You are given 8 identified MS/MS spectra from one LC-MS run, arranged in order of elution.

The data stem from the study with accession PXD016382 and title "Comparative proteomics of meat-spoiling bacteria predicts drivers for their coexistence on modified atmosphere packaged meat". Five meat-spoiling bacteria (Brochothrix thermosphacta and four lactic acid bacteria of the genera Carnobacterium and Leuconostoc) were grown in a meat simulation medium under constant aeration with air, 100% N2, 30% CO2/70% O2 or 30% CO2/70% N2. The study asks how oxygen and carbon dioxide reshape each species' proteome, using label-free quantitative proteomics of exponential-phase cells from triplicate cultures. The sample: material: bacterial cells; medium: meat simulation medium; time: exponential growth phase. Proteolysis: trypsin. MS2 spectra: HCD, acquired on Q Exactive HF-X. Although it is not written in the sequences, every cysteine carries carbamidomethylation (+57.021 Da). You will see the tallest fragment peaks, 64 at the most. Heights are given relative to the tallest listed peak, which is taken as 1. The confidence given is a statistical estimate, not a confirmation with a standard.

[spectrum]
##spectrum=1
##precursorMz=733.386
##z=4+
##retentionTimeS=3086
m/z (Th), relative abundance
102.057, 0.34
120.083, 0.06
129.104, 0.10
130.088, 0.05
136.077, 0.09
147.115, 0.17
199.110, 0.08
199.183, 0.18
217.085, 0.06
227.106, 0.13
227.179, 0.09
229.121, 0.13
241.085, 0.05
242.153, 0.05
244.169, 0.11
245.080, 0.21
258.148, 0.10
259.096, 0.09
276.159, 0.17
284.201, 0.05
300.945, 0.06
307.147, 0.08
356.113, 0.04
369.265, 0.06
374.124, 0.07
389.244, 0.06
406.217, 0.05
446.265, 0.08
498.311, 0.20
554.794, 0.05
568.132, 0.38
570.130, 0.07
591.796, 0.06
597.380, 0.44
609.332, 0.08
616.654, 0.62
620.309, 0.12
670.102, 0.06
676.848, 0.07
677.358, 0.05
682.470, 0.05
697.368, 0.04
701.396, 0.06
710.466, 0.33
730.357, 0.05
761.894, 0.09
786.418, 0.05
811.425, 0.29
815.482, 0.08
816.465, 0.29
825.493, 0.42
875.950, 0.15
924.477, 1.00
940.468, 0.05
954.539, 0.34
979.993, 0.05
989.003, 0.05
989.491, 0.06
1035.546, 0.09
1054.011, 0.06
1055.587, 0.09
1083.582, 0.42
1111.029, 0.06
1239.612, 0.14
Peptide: RVIEVLDEEPEVERPTVEAMYGIEK [0.99]
Formula: C128H208N32O44S; Protein: Multidrug ABC transporter permease (CKN69_12895, A0A7Z8CXI7)
Matched peaks: 102.06 imm. E, 120.08 b2-NH3^2, 129.10 y1-H2O, 130.09 y1-NH3, 136.08 imm. Y, 147.12 y1, 199.11 int PT, 217.09 int DE-CO, 227.11 int EP, 229.12 int EV, 241.09 int EE-H2O, 245.08 int DE, 258.15 y2-H2O, 259.10 int EE, 276.16 y2, 356.11 int DEE-H2O, 369.27 b3, 374.12 int DEE, 389.24 y3, 446.27 y4, 498.31 b4, 597.38 b5, 609.33 y5, 616.65 y16^3, 682.47 a6, 697.37 y12^2, 710.47 b6, 761.89 y13^2, 811.43 y14^2, 825.49 b7, 875.95 y15^2, 924.48 y16^2, 954.54 b8, 979.99 y17-H2O^2, 989.00 y17^2, 1055.59 a9, 1083.58 b9, 1111.03 y19^2

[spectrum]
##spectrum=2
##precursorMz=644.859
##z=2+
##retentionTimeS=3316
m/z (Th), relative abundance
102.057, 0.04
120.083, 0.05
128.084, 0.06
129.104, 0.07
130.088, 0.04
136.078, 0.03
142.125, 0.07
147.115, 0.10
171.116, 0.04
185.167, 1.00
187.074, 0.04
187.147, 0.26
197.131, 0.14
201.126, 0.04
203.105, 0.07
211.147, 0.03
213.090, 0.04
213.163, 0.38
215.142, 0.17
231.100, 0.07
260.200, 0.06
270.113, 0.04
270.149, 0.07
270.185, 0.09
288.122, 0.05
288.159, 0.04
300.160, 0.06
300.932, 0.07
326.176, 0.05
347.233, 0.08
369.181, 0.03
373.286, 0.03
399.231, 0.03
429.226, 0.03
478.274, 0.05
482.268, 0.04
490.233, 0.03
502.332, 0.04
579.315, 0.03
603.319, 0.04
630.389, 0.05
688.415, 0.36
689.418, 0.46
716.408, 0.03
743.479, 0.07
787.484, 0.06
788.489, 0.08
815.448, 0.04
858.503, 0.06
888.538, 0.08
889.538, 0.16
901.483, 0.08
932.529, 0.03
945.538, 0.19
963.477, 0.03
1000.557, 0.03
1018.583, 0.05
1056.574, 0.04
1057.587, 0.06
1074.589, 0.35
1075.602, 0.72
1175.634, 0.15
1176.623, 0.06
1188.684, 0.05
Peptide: ITESDLQELLK [0.90]
Formula: C56H97N13O21; Protein: ATP-dependent helicase/deoxyribonuclease subunit B (addB, A0AAW8RCI4)
Matched peaks: 102.06 imm. E, 129.10 y1-H2O, 130.09 y1-NH3, 147.12 y1, 187.15 a2, 197.13 b2-H2O, 215.14 b2, 260.20 y2, 326.18 b3-H2O, 373.29 y3, 502.33 y4, 579.32 y10-H2O^2, 630.39 y5, 743.48 y6, 858.50 y7, 945.54 y8, 1056.57 y9-H2O, 1074.59 y9, 1175.63 y10
Likely co-fragmented peptide: VLGETVPLMSLK/2 at m/z 643.88, with 213.16 b2, 270.19 b3, 347.23 y3, 399.23 b4, 478.27 y4, 688.42 y6, 787.48 y7, 888.54 y8

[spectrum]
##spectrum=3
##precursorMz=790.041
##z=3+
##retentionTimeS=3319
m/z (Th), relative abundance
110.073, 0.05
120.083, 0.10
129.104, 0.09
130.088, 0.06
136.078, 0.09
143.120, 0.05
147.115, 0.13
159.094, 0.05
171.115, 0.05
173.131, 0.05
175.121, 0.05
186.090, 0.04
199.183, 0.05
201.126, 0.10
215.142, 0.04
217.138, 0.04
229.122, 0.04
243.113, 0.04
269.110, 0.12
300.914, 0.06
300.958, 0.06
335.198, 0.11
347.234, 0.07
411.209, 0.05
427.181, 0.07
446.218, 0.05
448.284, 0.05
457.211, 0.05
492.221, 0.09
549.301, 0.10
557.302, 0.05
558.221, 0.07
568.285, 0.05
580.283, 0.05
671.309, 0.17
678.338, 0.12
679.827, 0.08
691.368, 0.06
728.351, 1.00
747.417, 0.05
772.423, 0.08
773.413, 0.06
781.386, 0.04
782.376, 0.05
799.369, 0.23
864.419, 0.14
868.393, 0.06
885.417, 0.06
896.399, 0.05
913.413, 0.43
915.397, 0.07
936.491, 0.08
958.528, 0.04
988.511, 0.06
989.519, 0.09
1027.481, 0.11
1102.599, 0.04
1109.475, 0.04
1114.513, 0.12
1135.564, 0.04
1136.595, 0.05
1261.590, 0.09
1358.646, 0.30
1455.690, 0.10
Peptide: MHGTMLGANPPFSYWESDSIK [0.99]
Formula: C106H154N26O32S2; Protein: diphosphomevalonate decarboxylase (mvaD, A0AAW8R687)
Matched peaks: 110.07 imm. H, 120.08 imm. F, 129.10 y1-H2O, 130.09 y1-NH3, 136.08 imm. Y, 143.12 int LG-CO, 147.12 y1, 159.09 imm. W, 171.12 int LG, 173.13 int SI-CO, 186.09 int AN, 201.13 int SI, 243.11 int GAN, 269.11 b2, 347.23 y3, 427.18 b4, 457.21 b9^2, 549.30 y5, 558.22 b5, 671.31 b6, 678.34 y6, 679.83 y11^2, 728.35 y12^2, 799.37 b8, 864.42 y7, 885.42 a9, 913.41 b9, 1027.48 y8, 1114.51 y9, 1261.59 y10, 1358.65 y11, 1455.69 y12

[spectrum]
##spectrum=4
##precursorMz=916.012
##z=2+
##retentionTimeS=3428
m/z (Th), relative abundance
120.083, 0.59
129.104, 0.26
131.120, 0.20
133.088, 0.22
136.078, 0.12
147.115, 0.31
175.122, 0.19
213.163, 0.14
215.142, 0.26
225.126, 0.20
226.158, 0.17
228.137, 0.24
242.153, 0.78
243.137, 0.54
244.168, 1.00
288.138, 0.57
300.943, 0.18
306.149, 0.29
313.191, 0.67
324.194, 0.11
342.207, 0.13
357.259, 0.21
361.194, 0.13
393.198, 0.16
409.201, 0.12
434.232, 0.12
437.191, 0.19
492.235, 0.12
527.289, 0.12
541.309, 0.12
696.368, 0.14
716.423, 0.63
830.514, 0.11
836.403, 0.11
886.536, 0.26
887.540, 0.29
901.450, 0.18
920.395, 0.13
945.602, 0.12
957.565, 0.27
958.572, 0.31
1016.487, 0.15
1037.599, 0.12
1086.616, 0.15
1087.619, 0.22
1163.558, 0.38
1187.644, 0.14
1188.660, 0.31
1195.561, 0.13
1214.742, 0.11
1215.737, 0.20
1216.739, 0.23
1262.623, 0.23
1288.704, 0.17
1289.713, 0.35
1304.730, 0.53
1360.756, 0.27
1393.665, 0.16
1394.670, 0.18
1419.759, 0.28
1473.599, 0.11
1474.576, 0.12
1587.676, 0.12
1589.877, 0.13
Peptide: LQAVDPAVEVLYVGTEK [0.90]
Formula: C83H135N19O27; Protein: UDP-N-acetylglucosamine--N-acetylmuramyl-(pentapeptide) pyrophosphoryl-undecaprenol N-acetylglucosamine transferase (murG, A0A5F0MDH7)
Matched peaks: 129.10 y1-H2O, 136.08 imm. Y, 147.12 y1, 225.13 b2-NH3, 242.15 b2, 313.19 b3, 324.19 int EVL-H2O, 342.21 int EVL, 434.23 y4, 527.29 b5, 696.37 y6, 1304.73 y12, 1419.76 y13, 1589.88 y15
Likely co-fragmented peptide: GTFMMVFDHYEDLPK/2 at m/z 915.43, with 244.17 y2, 306.15 b3, 437.19 b4, 901.45 y7, 1016.49 y8, 1163.56 y9, 1262.62 y10, 1393.67 y11, 1473.60 b12

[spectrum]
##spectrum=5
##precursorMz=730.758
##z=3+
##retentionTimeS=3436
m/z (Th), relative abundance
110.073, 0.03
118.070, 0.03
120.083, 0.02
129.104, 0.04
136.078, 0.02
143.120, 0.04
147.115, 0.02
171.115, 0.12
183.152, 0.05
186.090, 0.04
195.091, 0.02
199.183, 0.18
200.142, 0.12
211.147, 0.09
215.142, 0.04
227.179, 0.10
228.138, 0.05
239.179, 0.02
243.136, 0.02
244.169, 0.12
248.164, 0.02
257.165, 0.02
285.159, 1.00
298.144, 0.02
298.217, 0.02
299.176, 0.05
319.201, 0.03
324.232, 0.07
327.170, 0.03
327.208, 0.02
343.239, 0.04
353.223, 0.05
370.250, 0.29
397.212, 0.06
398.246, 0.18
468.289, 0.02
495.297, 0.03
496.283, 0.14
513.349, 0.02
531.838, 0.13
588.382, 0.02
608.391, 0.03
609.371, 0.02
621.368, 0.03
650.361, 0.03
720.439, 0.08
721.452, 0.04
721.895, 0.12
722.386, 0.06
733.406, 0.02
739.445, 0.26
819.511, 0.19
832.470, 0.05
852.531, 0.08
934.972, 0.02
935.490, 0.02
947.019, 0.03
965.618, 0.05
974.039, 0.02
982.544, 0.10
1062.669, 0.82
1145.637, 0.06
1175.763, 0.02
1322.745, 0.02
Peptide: IIATQYLNKPIDAVMTVATK [0.90]
Formula: C99H168N24O29S; Protein: Pur operon repressor (CKN69_09135, A0A5F0MVN6)
Matched peaks: 129.10 y1-H2O, 136.08 imm. Y, 147.12 y1, 199.18 a2, 227.18 b2, 248.16 y2, 298.22 b3, 319.20 y3, 650.36 y6, 832.47 y15^2, 935.49 y9, 947.02 y17^2, 974.04 y18-NH3^2, 982.54 y18^2, 1145.64 y11

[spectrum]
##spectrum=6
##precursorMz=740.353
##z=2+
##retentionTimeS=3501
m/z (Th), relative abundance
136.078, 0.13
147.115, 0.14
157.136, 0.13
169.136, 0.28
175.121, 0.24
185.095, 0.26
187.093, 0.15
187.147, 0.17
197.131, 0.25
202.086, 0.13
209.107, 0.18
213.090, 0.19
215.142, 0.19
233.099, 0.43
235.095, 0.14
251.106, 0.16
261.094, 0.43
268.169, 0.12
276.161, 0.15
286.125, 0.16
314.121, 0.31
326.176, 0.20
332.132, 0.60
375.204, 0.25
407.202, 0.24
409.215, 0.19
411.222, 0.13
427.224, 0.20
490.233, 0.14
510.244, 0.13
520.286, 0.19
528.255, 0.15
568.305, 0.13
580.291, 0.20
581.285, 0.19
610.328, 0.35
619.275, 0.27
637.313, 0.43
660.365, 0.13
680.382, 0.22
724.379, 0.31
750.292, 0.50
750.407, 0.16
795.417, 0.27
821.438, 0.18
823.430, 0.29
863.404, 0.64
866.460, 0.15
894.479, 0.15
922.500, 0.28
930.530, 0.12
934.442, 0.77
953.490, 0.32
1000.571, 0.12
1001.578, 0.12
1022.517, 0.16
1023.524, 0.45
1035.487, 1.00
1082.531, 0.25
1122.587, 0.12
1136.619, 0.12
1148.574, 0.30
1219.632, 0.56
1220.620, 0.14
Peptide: EMALTALMEDAER [0.99]
Formula: C60H102N16O23S2; Protein: DUF1507 domain-containing protein (CKN69_11195, A0A2R8A1F9)
Matched peaks: 175.12 y1, 233.10 a2, 261.09 b2, 314.12 b3-H2O, 332.13 b3, 375.20 y3, 490.23 y4, 528.26 b5-H2O, 619.28 y5, 863.40 y7, 934.44 y8, 1035.49 y9, 1148.57 y10
Likely co-fragmented peptide: AHASNVGIASNLESAAGFLMEK/3 at m/z 739.71, with 147.12 y1, 209.11 b2, 276.16 y2, 407.20 y3, 520.29 y4, 580.29 b6, 637.31 b7, 724.38 y6, 795.42 y7, 821.44 b9, 866.46 y8, 953.49 y9, 1022.52 b11, 1082.53 y10

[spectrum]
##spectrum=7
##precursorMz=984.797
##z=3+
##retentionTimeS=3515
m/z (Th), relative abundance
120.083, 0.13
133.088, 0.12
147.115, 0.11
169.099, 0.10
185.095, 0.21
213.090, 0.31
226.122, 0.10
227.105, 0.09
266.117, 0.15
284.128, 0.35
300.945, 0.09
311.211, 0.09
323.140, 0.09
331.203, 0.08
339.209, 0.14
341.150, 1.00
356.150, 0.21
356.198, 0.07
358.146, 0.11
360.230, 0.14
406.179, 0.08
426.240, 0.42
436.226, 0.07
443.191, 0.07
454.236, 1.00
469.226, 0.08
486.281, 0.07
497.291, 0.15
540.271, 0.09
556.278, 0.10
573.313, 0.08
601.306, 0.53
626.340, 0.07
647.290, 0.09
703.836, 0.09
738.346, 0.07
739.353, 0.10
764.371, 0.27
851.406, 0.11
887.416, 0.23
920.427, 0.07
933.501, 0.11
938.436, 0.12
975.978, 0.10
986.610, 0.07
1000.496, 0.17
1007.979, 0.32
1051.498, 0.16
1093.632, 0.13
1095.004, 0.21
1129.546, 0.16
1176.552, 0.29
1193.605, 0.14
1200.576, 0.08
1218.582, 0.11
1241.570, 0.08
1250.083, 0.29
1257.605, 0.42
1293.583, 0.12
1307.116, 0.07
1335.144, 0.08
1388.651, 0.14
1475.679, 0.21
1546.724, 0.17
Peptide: DPAGLFYSSPEELASMGAEINM(+15.99)EHNVK [0.98]
Formula: C127H194N32O45S2; Protein: NADH oxidase (CKN69_08080, A0A7Z8G4T1)
Matched peaks: 120.08 imm. F, 147.12 y1, 169.10 int PA, 185.10 a2, 213.09 b2, 226.12 int PAG, 227.11 int PE, 266.12 b3-H2O, 284.13 b3, 323.14 b4-H2O, 339.21 int PAGL, 341.15 b4, 356.15 int PEE, 360.23 y3, 426.24 a5, 436.23 b5-H2O, 454.24 b5, 486.28 int PAGLF, 497.29 y4, 540.27 int PEELA, 556.28 y9-H2O^2, 573.31 a6, 601.31 b6, 626.34 y5, 738.35 y13^2, 764.37 b7, 851.41 b8, 887.42 y7, 920.43 b9-H2O, 938.44 b9, 975.98 y18-CH4SO^2, 1000.50 y8, 1007.98 y18^2, 1051.50 y19^2, 1095.00 y20^2, 1129.55 y9, 1176.55 y21^2, 1193.61 y11-CH4SO, 1200.58 y10, 1241.57 y22-NH3^2, 1250.08 y22^2, 1257.61 y11, 1293.58 b12, 1335.14 y24^2, 1388.65 y12, 1475.68 y13, 1546.72 y14

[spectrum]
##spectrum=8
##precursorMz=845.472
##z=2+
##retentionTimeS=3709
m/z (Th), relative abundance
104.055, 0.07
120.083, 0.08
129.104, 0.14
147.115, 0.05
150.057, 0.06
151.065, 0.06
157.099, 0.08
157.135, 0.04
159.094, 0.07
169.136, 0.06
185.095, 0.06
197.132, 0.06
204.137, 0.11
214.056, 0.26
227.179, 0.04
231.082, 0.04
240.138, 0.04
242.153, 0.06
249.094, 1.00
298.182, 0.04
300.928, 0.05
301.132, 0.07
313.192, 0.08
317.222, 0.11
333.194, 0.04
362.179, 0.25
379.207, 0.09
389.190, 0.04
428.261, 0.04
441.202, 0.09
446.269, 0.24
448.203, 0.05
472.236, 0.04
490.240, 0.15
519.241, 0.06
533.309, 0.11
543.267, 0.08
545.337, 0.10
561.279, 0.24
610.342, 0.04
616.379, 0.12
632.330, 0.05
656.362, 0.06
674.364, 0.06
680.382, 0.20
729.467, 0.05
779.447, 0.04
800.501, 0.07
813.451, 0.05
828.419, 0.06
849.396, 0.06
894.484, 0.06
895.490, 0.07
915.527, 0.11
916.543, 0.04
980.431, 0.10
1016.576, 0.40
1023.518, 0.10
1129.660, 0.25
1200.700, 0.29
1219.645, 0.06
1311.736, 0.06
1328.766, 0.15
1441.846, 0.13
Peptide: TM(+15.99)IQAITDALAVELGK [0.99]
Formula: C73H128N18O25S; Protein: Alpha-ketoacid dehydrogenase subunit beta (CKN69_11245, A0A2R8A1G3)
Matched peaks: 104.06 imm. M, 129.10 y1-H2O, 147.12 y1, 185.10 b2-CH4SO, 204.14 y2, 231.08 b2-H2O, 242.15 int IQ, 249.09 b2, 298.18 b3-CH4SO, 313.19 int IQA, 317.22 y3, 362.18 b3, 389.19 int M(+15.99)IQ, 428.26 y4-H2O, 446.27 y4, 490.24 b4, 543.27 b5-H2O, 545.34 y5, 561.28 b5, 616.38 y6, 674.36 b6, 729.47 y7, 800.50 y8, 915.53 y9, 1016.58 y10, 1129.66 y11, 1200.70 y12, 1311.74 y13-NH3, 1328.77 y13, 1441.85 y14